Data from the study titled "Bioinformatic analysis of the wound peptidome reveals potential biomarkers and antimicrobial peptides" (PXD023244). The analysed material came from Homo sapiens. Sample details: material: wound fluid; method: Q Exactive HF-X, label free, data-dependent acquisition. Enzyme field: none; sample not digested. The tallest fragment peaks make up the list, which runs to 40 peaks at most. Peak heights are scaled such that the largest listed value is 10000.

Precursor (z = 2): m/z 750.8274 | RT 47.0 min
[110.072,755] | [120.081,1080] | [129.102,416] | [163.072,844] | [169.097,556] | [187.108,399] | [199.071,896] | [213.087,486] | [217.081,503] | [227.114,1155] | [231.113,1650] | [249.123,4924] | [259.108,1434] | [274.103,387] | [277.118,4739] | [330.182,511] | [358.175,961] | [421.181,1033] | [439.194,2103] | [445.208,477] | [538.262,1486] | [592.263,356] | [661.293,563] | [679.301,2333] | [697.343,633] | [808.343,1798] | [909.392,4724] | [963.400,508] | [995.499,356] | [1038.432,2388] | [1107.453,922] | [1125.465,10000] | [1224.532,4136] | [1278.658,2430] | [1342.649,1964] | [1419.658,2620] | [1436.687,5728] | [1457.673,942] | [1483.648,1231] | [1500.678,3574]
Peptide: EFVSETESRGSESG
Probability correct: 99%
Runners-up: none found
Mods: none; Chemical formula: C60H93N17O28; Theoretical neutral mass: 1499.6376 Da; Mass error: +1.8 ppm; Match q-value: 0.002; From protein: Fibrinogen alpha chain (FGA, P02671); Position in protein: 539-552; Neutral mass: 1499.640 Da
Identified fragments: 163.072 = y(2), 679.301 = y(7), 808.343 = y(8), 1038.432 = y(10), 1125.465 = y(11), 1224.532 = y(12), 277.118 = b(2), 592.263 = b(5), 909.392 = b(8), 274.103 = y(3)-H2O, 661.293 = y(7)-H2O, 1107.453 = y(11)-H2O, 259.108 = b(2)-H2O, 358.175 = b(3)-H2O, 445.208 = b(4)-H2O, 249.123 = a(2), 169.097 = int(VS-H2O), 187.108 = int(VS), 199.071 = int(SE-H2O), 217.081 = int(SE), 120.081 = immonium F